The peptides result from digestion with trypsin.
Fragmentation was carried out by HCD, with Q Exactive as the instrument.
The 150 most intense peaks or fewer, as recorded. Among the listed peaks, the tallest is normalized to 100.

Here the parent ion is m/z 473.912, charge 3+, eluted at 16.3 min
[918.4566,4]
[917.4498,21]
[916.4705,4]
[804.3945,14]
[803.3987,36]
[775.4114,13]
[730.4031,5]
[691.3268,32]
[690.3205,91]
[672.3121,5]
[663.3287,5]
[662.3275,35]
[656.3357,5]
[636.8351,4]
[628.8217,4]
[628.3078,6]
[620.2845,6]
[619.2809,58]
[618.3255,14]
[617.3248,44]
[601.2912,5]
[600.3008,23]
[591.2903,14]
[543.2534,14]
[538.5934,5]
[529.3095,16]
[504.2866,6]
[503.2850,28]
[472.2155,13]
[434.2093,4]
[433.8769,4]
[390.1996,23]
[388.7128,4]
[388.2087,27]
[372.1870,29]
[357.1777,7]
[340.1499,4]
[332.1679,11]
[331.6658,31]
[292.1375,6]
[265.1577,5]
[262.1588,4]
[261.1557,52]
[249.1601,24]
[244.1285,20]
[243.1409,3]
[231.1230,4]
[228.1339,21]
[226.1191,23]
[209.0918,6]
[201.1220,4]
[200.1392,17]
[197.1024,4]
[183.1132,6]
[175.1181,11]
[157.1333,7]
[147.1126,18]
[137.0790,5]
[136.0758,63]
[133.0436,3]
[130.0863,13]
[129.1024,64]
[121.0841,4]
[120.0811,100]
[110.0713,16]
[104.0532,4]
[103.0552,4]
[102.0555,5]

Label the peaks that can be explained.
147.1126 [y1 +K]; 261.1557 [y2 +N]; 390.1996 [y3 +E]; 503.2850 [y4 +L]; 617.3248 [y5 +N]; 730.4031 [y6 +L]; 636.8351 [y11^2]; 619.2809 [b5]; 690.3205 [b6 +A]; 803.3987 [b7 +L]; 917.4498 [b8 +N]; 129.1024 [y1-18]; 130.0863 [y1-17]; 244.1285 [y2-17]; 372.1870 [y3-18]; 243.1409 [y4-18^2]; 600.3008 [y5-17]; 672.3121 [b6-18]; 628.3078 [b11-18^2]; 591.2903 [a5]; 662.3275 [a6]; 775.4114 [a7]; 200.1392 [internal LN-28]; 228.1339 [internal LN]; 357.1777 [internal NLE]; 472.2155 [internal GREE]; 102.0555 [immonium E]; 120.0811 [immonium F]; 121.0841 [immonium F 13C]; 262.1588 [y2 13C]; 504.2866 [y4 13C]; 618.3255 [y5 13C]; 620.2845 [b5 13C]; 663.3287 [a6 13C]; 691.3268 [b6 13C]; 918.4566 [b8 13C]

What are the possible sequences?
FGREEALNLENK [very high, 99%]

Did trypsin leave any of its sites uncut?
Yes, 1; the enzyme did not cut after R3.

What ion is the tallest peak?
The ion observed at m/z 120.0811 is immonium F. It represents the immonium ion of phenylalanine.

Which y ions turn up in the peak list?
y1, y2, y3, y4, y5, y6 and y11.

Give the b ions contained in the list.
b5, b6, b7 and b8.